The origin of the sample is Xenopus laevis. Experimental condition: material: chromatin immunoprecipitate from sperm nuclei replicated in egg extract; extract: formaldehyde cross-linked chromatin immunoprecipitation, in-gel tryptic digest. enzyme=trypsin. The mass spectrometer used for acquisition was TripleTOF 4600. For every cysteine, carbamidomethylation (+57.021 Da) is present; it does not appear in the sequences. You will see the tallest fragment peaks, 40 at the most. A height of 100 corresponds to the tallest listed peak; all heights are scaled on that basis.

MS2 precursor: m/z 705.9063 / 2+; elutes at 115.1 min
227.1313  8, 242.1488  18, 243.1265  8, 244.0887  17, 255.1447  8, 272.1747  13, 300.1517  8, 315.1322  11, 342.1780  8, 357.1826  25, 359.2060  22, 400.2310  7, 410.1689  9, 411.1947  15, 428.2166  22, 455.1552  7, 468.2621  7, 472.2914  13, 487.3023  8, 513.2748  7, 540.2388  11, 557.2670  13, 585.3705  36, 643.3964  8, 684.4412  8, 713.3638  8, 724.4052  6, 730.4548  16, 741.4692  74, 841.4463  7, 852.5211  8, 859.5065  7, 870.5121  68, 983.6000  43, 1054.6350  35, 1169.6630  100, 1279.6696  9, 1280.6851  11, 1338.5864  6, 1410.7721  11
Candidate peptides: {"IQDALEGVILSPR": "near certain, 99%"}
Molecular formula: C62H107N17O20
Monoisotopic mass: 1409.7878 Da
Precursor error: +7.2 ppm
Matched intensity: 73%
Assigned peaks: 1169.6630 -> y11, 741.4692 -> y7, 870.5121 -> y8, 983.6000 -> y9, 585.3705 -> y5, 1054.6350 -> y10, 357.1826 -> b3, 359.2060 -> y3, 428.2166 -> b4, 242.1488 -> b2, 411.1947 -> b4-NH3, 472.2914 -> y4, 272.1747 -> y2, 315.1322 -> int. QDA, 1280.6851 -> y12-NH3, 255.1447 -> y2-NH3, 342.1780 -> y3-NH3, 684.4412 -> y6